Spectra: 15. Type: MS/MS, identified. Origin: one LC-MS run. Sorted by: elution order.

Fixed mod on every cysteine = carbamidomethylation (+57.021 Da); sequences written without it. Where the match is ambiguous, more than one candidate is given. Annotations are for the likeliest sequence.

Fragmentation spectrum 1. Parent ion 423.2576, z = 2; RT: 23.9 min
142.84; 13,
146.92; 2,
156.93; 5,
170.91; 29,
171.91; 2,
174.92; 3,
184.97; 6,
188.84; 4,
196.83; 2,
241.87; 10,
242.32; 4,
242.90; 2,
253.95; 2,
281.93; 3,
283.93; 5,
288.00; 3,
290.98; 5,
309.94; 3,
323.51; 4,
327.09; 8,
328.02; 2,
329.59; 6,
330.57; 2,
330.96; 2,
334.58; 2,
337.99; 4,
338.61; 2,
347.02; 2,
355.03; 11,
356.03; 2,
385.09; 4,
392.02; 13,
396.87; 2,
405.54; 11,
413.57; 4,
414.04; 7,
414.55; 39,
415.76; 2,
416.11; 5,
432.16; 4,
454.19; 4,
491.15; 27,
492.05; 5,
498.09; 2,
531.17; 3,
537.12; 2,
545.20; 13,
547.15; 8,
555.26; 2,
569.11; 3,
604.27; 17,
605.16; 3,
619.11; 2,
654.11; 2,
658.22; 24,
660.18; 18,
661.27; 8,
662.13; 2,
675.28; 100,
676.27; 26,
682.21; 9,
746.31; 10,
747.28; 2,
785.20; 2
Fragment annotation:
142.84,a2
146.92,y1
170.91,b2
241.87,b3
290.98,y3
327.09,a4
355.03,b4
356.03,b4 13C
392.02,y4
414.55,parent-H2O++
454.19,b5
491.15,y5
492.05,y5 13C
537.12,b6-H2O
555.26,b6
604.27,y6
605.16,y6 13C
658.22,y7-NH3
675.28,y7
676.27,y7 13C
746.31,y8
747.28,y8 13C
Top hit: VAALVTGSK
Probability: 99%

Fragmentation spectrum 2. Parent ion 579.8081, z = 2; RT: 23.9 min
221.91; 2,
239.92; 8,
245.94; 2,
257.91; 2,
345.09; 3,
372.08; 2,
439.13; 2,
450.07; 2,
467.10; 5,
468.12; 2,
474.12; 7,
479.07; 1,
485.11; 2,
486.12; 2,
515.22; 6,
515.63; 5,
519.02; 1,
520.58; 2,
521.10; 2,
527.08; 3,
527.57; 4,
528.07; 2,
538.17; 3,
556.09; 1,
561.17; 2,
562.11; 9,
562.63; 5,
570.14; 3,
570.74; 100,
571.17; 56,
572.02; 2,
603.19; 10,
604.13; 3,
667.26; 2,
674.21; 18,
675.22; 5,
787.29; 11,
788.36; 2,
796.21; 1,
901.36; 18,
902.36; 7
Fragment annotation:
239.92,b2-H2O
345.09,y3
372.08,b3
467.10,b4-H2O
474.12,y4
485.11,b4
515.22,y9++
538.17,b5-H2O
570.74,parent-H2O++
603.19,y5
604.13,y5 13C
667.26,b6-H2O
674.21,y6
675.22,y6 13C
787.29,y7
788.36,y7 13C
901.36,y8
902.36,y8 13C
Top hit: EKNLAEEVAR
Probability: 99%

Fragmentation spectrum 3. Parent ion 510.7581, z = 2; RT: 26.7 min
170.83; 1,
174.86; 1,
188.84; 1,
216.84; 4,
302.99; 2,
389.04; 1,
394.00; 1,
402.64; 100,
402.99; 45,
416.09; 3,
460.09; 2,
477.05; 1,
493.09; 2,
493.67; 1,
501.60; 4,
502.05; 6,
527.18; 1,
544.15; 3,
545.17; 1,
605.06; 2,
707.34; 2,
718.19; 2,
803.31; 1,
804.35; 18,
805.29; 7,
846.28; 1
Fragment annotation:
216.84,b2
302.99,y2
402.64,y6++
416.09,y3
477.05,b4
501.60,parent-H2O++
544.15,y4
545.17,y4 13C
707.34,y5
718.19,b6
804.35,y6
805.29,y6 13C
846.28,b7
Top hit: TDPYQLQR
Probability: 99%

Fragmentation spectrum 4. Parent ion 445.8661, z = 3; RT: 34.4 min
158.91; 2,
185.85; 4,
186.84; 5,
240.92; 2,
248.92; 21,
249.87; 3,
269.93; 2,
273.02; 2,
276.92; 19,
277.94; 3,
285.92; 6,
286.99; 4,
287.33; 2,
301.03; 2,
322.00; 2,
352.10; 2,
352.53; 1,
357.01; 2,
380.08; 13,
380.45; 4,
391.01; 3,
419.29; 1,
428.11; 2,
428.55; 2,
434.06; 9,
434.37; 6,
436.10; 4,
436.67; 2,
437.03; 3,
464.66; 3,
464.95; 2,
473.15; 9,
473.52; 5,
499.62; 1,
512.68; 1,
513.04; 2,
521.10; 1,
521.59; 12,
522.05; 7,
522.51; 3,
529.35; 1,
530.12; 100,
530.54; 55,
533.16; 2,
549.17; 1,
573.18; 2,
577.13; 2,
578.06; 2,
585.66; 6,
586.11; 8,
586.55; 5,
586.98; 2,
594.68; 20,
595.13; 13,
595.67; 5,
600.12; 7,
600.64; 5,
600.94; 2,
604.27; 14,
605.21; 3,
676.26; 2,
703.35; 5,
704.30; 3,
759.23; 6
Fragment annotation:
276.92,b2
380.08,y6++
473.15,y7++
521.59,y8-H2O++ or y8-NH3++
530.12,y8++
573.18,y4
577.13,b4
586.11,y9-H2O++ or y9-NH3++
594.68,y9++
759.23,y6
Top hit: FENWGENHFR
Probability: 99%

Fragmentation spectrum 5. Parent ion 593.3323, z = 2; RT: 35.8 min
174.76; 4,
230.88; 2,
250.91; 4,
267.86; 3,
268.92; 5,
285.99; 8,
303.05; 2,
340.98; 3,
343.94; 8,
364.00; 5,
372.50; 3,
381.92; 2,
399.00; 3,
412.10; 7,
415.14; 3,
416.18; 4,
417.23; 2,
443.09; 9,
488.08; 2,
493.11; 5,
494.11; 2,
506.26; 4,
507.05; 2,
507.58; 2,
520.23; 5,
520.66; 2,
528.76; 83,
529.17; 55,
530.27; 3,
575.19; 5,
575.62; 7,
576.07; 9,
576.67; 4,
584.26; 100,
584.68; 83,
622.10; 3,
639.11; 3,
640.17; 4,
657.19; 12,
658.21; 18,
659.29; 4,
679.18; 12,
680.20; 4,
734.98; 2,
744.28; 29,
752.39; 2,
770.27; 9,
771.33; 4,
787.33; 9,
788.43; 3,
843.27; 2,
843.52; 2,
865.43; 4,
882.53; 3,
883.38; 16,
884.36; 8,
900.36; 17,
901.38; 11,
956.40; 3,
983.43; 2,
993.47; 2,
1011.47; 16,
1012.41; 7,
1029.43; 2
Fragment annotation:
268.92,b2-NH3
303.05,y2
416.18,y3
528.76,y8++
529.17,y4
530.27,y4 13C
584.26,parent-H2O++
639.11,b5-H2O
657.19,b5
658.21,y5
659.29,y5 13C
770.27,b6
771.33,b6 13C
787.33,y6
788.43,y6 13C
865.43,b7-H2O
883.38,b7
884.36,b7 13C
900.36,y7
901.38,y7 13C
983.43,a8
993.47,b8-H2O
1011.47,b8
1012.41,b8 13C
Top hit: ERLEEIIQR
Probability: 99%
Protein match: Malate dehydrogenase (mdh, B5ZSS0)

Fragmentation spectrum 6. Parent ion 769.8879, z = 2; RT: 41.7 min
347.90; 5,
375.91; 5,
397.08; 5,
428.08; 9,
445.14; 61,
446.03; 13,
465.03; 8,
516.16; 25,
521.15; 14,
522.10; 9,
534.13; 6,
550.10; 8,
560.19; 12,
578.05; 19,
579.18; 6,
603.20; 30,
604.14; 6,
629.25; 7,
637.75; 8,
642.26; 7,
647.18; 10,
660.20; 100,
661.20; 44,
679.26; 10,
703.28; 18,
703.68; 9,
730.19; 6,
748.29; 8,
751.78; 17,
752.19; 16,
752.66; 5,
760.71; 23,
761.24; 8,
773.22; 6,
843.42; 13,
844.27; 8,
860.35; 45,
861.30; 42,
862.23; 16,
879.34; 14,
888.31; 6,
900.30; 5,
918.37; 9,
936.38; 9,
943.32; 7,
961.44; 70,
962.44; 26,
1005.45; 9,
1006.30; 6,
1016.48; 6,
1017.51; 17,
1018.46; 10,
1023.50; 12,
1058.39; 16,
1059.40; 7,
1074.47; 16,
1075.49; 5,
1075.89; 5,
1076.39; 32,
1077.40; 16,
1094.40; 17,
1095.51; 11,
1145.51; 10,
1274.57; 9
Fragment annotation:
375.91,b3-H2O
428.08,y4-NH3
445.14,y4
446.03,y4 13C
465.03,b4
516.16,y5
550.10,a5
560.19,b5-H2O
578.05,b5
579.18,b5 13C
603.20,y6
604.14,y6 13C
637.75,y13++
642.26,y7-H2O
660.20,y7
661.20,y7 13C
679.26,b6
748.29,b7-H2O
760.71,parent-H2O++
773.22,y8
860.35,y9
879.34,b8
918.37,b9-H2O
936.38,b9
943.32,y10-H2O
961.44,y10
962.44,y10 13C
1005.45,b10-H2O
1006.30,b10-H2O 13C
1023.50,b10
1074.47,y11
1075.49,y11 13C
1076.39,b11-H2O
1077.40,b11-H2O 13C
1094.40,b11
1095.51,b11 13C
1145.51,y12
1274.57,y13
Top hit: YTEALTSIGSAPNSK
Probability: 99%

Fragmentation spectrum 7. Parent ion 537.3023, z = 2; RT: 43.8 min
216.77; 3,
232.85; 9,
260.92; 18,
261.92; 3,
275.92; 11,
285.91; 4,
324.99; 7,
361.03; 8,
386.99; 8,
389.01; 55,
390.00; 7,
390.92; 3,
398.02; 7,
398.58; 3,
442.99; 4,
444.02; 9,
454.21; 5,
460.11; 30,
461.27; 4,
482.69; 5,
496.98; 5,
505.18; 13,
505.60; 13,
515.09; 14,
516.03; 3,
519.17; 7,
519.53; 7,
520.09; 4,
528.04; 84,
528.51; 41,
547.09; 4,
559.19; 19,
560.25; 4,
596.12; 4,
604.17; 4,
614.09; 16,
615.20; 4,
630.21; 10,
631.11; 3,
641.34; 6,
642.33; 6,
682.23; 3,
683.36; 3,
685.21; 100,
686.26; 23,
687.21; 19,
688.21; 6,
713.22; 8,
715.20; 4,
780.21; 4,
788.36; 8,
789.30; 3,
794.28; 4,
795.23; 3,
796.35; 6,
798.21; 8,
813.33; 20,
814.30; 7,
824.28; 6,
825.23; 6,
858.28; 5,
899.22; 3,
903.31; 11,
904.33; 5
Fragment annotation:
275.92,y2
285.91,b3
386.99,b4
389.01,y3
390.00,y3 13C
444.02,b5
460.11,y4
461.27,y4 13C
496.98,b6-H2O
515.09,b6
516.03,b6 13C
528.04,parent-H2O++
559.19,y5
560.25,y5 13C
596.12,b7-H2O
614.09,b7
615.20,b7 13C
630.21,y6
631.11,y6 13C
685.21,b8
686.26,b8 13C
687.21,y7
688.21,y7 13C
780.21,b9-H2O
788.36,y8
789.30,y8 13C
798.21,b9
899.22,b10
903.31,y9
904.33,y9 13C
Top hit: GLDTGAVALTR
Probability: 99%

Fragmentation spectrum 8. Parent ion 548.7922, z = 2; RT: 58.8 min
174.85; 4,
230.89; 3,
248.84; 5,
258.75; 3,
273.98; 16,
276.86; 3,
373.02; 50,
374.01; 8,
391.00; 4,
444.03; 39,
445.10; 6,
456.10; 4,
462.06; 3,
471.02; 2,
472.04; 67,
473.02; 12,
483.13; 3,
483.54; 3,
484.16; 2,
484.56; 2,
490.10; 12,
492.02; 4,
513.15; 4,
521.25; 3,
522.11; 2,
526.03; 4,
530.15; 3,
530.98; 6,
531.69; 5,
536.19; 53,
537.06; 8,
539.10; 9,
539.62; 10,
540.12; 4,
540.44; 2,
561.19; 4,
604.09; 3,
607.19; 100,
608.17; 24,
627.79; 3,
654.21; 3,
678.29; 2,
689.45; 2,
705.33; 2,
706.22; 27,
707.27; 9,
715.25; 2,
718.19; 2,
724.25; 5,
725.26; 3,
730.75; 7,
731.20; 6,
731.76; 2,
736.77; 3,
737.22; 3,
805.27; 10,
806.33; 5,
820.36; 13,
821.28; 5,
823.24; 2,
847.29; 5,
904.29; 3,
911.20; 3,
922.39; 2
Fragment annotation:
273.98,y2
373.02,b3-H2O or y3
391.00,b3
462.06,a4
472.04,b4-H2O
490.10,b4
536.19,y4
537.06,y4 13C
539.62,parent-H2O++
561.19,b5
607.19,y5
608.17,y5 13C
706.22,y6 or b6-H2O
724.25,b6
805.27,b7-H2O
820.36,y7
821.28,y7 13C
823.24,b7
904.29,b8-H2O
922.39,b8
Top hit: EFNVAYVVR
Probability: 99%

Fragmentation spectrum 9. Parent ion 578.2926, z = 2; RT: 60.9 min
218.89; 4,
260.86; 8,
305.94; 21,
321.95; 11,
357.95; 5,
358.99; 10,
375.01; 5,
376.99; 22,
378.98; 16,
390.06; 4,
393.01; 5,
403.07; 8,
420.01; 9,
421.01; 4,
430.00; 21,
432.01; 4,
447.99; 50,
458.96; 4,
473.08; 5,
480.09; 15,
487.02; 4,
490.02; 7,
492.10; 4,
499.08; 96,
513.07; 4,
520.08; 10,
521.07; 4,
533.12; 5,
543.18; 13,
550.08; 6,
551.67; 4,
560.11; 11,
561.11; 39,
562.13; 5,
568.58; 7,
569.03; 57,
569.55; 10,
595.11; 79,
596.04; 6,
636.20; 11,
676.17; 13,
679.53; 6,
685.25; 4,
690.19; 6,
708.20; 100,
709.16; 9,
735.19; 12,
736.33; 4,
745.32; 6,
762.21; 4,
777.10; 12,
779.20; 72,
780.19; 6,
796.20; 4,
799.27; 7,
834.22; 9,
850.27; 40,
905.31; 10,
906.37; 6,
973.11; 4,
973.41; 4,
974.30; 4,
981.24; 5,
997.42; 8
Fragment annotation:
305.94,b3
321.95,y2
358.99,b4-H2O
376.99,b4
378.98,y3
390.06,y7++
420.01,a5
430.00,b5-H2O
447.99,b5
480.09,y4
499.08,y9++
533.12,a6
543.18,b6-H2O
561.11,b6
562.13,b6 13C
569.03,parent-H2O++
595.11,y5
596.04,y5 13C
676.17,b7
690.19,y6-H2O
708.20,y6
709.16,y6 13C
762.21,y7-NH3
777.10,b8
779.20,y7
780.19,y7 13C
834.22,b9
850.27,y8
981.24,b10
997.42,y9
Top hit: SAFAAIDTGFR
Probability: 99%

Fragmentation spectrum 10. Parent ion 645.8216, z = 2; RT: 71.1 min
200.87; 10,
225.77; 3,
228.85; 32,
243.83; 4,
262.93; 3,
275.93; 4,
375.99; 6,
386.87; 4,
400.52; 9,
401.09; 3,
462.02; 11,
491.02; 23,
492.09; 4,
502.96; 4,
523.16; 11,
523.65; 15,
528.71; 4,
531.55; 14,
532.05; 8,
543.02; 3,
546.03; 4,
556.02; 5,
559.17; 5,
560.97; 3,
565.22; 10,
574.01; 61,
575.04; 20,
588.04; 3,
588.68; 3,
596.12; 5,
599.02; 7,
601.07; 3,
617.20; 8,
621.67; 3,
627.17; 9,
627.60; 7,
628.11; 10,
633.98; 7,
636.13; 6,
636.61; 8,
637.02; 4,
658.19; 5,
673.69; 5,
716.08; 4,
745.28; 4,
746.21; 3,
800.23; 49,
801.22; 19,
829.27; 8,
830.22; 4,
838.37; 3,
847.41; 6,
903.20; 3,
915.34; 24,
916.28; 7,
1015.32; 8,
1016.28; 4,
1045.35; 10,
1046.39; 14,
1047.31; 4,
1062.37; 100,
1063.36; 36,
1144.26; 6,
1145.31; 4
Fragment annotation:
200.87,a2
228.85,b2
275.93,y2
375.99,b3
400.52,y6++
462.02,y3
491.02,b4
492.09,b4 13C
531.55,y8++
588.04,b5
596.12,y9++
636.61,parent-H2O++
716.08,b6
800.23,y6
801.22,y6 13C
829.27,b7
830.22,b7 13C
915.34,y7
916.28,y7 13C
1015.32,b8
1016.28,b8 13C
1045.35,y8-NH3
1062.37,y8
1063.36,y8 13C
1144.26,b9
1145.31,b9 13C
Top hit: VEFDPQLWEK
Probability: 99%

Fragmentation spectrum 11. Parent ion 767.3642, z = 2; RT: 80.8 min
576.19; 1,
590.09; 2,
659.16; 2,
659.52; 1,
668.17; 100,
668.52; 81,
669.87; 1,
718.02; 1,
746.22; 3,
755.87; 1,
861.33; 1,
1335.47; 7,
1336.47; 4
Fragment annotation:
576.19,y5
659.16,y12-H2O++
668.17,y12++
746.22,y7
1335.47,y12
1336.47,y12 13C
Top hit: VVPDDFDGLGDAWK
Probability: 90%

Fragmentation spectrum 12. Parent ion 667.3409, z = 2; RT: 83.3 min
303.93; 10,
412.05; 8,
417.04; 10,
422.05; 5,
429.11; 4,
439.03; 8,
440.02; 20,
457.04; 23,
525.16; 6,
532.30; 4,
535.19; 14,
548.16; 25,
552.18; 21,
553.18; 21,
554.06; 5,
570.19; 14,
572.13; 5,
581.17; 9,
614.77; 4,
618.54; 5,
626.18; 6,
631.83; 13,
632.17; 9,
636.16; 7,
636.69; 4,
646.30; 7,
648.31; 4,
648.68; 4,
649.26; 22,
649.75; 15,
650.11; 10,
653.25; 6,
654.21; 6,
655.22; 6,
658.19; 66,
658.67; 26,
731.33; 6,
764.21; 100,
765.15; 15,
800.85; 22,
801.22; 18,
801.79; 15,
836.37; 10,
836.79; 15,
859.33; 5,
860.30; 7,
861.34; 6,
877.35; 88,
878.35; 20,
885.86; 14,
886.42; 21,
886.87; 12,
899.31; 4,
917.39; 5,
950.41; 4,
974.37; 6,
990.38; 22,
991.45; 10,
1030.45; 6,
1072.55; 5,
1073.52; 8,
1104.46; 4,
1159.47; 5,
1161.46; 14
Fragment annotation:
303.93,y2
417.04,y3
429.11,a5
439.03,b5-H2O or y7++
440.02,b5-NH3
457.04,b5
548.16,y4
552.18,b6-H2O
553.18,b6-NH3
554.06,b6-NH3 13C
570.19,b6
581.17,y10++
631.83,y11++
653.25,b7-H2O
654.21,b7-NH3
658.19,parent-H2O++
764.21,y6
765.15,y6 13C
859.33,y7-H2O
860.30,y7-NH3
877.35,y7
878.35,y7 13C
899.31,b9-H2O
917.39,b9
990.38,y8
991.45,y8 13C
1030.45,b10
1104.46,y9
1159.47,b11
1161.46,y10
Top hit: ATGNLLTDMLER
Probability: 99%

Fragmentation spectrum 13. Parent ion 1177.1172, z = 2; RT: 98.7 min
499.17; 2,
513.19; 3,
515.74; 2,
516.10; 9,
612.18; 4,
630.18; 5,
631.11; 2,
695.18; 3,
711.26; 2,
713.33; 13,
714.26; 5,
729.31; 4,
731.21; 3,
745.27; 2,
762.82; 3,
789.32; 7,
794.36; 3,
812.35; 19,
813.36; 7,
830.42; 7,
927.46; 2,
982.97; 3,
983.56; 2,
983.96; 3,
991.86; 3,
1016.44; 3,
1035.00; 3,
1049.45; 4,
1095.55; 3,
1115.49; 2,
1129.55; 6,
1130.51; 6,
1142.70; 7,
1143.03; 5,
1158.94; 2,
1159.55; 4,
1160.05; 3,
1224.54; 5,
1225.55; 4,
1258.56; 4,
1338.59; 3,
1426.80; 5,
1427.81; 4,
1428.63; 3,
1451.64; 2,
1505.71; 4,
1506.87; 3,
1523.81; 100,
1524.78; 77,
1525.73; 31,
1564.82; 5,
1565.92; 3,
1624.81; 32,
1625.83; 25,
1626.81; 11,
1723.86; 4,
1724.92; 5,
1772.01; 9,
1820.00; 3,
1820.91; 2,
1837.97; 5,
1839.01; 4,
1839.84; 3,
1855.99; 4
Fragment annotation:
516.10,y4
711.26,b7-H2O
729.31,b7
789.32,y7
812.35,b8-H2O
830.42,b8
927.46,b9
1016.44,y9
1095.55,b11
1129.55,y10
1224.54,b12
1225.55,b12 13C
1258.56,y11
1426.80,y13
1427.81,y13 13C
1451.64,b14
1505.71,y14-H2O
1506.87,y14-H2O 13C
1523.81,y14
1524.78,y14 13C
1564.82,b15
1565.92,b15 13C
1624.81,y15
1625.83,y15 13C
1723.86,y16
1724.92,y16 13C
1820.00,b18-H2O
Top hit: VSAIQMVTPPAELNLGSEPMLR
Probability: 99%

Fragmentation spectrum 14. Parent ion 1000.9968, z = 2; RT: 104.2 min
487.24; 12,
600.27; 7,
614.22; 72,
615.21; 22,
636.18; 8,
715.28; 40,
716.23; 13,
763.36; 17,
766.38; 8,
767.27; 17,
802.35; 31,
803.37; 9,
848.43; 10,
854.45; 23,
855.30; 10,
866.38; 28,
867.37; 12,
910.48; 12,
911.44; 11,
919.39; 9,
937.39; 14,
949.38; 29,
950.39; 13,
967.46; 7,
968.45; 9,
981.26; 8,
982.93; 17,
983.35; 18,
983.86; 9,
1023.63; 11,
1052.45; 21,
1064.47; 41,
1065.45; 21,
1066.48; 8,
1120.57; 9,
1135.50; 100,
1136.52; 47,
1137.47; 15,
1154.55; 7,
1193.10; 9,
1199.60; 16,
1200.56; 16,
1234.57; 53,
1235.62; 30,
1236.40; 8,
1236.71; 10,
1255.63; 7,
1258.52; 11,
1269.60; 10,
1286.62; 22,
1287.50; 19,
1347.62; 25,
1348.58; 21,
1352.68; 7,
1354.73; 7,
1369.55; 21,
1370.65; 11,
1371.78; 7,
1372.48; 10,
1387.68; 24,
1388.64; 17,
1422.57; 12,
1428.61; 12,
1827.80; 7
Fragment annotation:
614.22,y5
615.21,y5 13C
636.18,b7-H2O
715.28,y6
716.23,y6 13C
767.27,b8
802.35,y7
803.37,y7 13C
848.43,b9-H2O
866.38,b9
867.37,b9 13C
919.39,b10-H2O
937.39,b10
949.38,y8
950.39,y8 13C
1052.45,b11
1064.47,y9
1065.45,y9 13C
1135.50,y10
1136.52,y10 13C
1199.60,b12
1234.57,y11
1235.62,y11 13C
1258.52,a13
1286.62,b13
1287.50,b13 13C
1347.62,y12
1348.58,y12 13C
1369.55,b14-H2O
1370.65,b14-H2O 13C
1387.68,b14
1388.64,b14 13C
Top hit: GDGPVDLLVADFSTPENVR
Probability: 90%

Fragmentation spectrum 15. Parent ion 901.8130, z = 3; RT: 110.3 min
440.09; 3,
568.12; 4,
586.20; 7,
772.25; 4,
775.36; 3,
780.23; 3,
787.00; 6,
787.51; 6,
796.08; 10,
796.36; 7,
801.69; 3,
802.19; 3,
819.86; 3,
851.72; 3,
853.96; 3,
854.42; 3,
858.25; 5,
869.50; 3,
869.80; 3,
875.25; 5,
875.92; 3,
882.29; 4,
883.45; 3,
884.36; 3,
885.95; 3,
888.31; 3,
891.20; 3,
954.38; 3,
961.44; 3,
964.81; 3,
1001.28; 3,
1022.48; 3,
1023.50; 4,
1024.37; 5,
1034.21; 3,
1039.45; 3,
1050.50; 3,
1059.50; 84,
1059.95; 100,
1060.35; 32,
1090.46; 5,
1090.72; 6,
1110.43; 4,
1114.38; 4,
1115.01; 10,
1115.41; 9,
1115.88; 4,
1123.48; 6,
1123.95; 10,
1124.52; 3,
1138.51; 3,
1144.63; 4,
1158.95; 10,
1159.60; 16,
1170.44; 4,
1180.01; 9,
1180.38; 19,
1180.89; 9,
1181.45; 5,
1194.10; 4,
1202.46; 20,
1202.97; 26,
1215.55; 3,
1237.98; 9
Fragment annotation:
586.20,b5
796.36,b7
954.38,y18++
1023.50,y10
1059.95,y20++
1115.01,y21-NH3++ or y21-H2O++
1123.95,y21++
1144.63,b21++
1159.60,y22++
1170.44,y11
1202.97,y23++
Top hit: LWSAQPIDPILLDAFNAGDHIGALR
Probability: 90%

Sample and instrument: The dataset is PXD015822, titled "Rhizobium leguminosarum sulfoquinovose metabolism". The origin of the sample is Rhizobium cf. leguminosarum. Digestion of the proteins employed trypsin. For these measurements the instrument was LTQ Orbitrap Elite and fragmentation was done by CID. Fragments were measured at unit resolution, so match them within 0.5 m/z.